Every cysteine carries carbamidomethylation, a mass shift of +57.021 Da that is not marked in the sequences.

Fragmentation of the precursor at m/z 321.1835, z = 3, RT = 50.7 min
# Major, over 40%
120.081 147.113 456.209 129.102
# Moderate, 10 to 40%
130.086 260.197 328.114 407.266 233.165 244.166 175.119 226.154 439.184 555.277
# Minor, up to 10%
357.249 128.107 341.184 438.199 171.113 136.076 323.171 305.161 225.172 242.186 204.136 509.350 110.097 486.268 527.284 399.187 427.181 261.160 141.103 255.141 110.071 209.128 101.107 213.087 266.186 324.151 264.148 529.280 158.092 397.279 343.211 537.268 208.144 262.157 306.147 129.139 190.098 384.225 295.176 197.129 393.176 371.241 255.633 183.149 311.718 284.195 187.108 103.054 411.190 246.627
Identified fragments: 147.11 = y1+ +K, 260.20 = y2+ +L, 407.27 = y3+ +F, 204.14 = y3++, 226.15 = b2+ +KP, 341.18 = b3+ +D, 456.21 = b4+ +D, 555.28 = b5+ +V, 129.10 = y1-H2O+, 130.09 = y1-NH3+, 242.19 = y2-H2O+, 208.14 = b2-H2O+, 209.13 = b2-NH3+, 323.17 = b3-H2O+, 438.20 = b4-H2O+, 439.18 = b4-NH3+, 537.27 = b5-H2O+, 101.11 = a1+, 527.28 = a5+, 213.09 = internal PD, 233.17 = internal FL-CO, 261.16 = internal FL, 328.11 = internal PDD, 427.18 = internal PDDV, 120.08 = immonium F
Candidate: KPDDVFLK
Confidence: very strong
Molecular formula: C45H72N10O13
Calculated mass: 960.5280 Da
Backbone bonds with an ion: 6 of 7
Source protein: Spherulin-2A (A0A8R2AFG3)
Precursor neutral mass: 960.529 Da

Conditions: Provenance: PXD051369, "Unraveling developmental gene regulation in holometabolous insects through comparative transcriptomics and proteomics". Sample from Bombyx mori. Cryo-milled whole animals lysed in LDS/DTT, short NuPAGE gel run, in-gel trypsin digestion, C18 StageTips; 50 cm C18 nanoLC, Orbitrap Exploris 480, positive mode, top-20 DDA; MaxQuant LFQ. Conditions of this sample: material: whole animal; time: egg, freshly laid (white); stage: egg. Cleaved with trypsin. Instrument: Orbitrap Exploris 480, HCD.